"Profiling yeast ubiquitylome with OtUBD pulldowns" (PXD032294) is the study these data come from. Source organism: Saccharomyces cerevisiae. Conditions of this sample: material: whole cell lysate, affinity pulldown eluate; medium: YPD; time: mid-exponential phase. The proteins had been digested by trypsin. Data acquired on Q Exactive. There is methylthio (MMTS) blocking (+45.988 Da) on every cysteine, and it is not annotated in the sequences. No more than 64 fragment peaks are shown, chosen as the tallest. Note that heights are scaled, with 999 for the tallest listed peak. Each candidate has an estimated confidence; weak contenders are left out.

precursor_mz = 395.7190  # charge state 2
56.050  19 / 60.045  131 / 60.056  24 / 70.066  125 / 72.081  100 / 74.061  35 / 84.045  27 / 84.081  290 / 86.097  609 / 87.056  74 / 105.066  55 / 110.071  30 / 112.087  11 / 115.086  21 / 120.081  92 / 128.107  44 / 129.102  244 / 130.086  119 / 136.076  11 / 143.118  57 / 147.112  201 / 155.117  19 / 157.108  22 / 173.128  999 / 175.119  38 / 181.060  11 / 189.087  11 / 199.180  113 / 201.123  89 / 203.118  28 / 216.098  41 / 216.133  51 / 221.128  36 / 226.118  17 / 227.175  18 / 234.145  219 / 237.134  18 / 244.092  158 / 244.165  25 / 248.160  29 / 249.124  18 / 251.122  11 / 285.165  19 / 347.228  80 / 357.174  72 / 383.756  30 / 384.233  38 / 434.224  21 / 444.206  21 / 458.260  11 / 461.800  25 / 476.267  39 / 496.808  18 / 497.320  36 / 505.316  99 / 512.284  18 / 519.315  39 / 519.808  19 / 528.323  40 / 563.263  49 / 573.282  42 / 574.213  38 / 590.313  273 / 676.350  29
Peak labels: a1 60.045, E-H2O immonium 84.045, K-NH3 immonium 84.081, L/I immonium 86.097, N immonium 87.056, y1-H2O 129.102, y1-NH3 130.086, y1 147.112, a2 173.128, b2 201.123, internal-NE-CO 216.098, y2-H2O 216.133, y2 234.145, internal-NE 244.092, y3 347.228, internal-INE 357.174, b4 444.206, y4-H2O 458.260, y4 476.267, y5-NH3 573.282, y5 590.313
Candidate: SINEISK
Posterior probability: 0.99
PTMs: none; Molecular formula: C33H59N9O13; Calculated monoisotopic mass: 789.4232 Da; Mass error: +0.3 ppm; Intensity explained: 71%; Cleavages seen: 5 of 6; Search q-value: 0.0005; Species: Saccharomyces cerevisiae